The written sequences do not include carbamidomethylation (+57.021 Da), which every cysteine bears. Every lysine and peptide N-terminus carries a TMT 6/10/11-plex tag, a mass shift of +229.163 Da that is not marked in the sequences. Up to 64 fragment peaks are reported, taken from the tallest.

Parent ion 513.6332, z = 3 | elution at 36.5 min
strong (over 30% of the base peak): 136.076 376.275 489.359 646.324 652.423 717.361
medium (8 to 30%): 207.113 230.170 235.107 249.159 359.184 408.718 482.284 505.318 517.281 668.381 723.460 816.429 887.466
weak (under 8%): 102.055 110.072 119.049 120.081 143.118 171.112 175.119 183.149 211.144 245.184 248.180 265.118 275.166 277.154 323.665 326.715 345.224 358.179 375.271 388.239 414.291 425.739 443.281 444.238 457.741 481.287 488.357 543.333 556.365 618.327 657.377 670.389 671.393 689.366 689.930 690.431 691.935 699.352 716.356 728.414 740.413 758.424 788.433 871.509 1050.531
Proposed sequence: SAEEAVAYLK - 0.99
Modified residues: only the fixed ones
Formula: C64[13C]8H117N13[15N]2O21
Precursor mass error: +1.3 ppm
Intensity explained: 77%
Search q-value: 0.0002
Organism: Oceanidesulfovibrio marinus
Measured neutral mass: 1537.878 Da
Explained peaks: y(1) 376.28, b(5) 717.36, Imm-Y 136.08, y(2) 489.36, y(3) 652.42, b(4) 646.32, y(4) 723.46, b(7) 887.47, b(6) 816.43, intact tag 230.17, int. AY-CO 207.11, int. YL-CO 249.16, b(3) 517.28, int. AY 235.11, Imm-E 102.06, a(5) 689.37, int. AV-CO 143.12, int. AV 171.11, y(3)(2+) 326.72, int. YL 277.15, b(2) 388.24, b(5)-H2O 699.35, a(4) 618.33, a(6) 788.43, y(2)(2+) 245.18, b(8) 1050.53

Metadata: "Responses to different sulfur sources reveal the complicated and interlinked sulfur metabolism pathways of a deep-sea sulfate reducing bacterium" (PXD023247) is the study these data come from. Source species: Oceanidesulfovibrio marinus. Experimental condition: run type: fraction series; strain: CS1; material: cells. Proteins were cut into peptides with trypsin. Acquisition: HCD on Q Exactive Plus.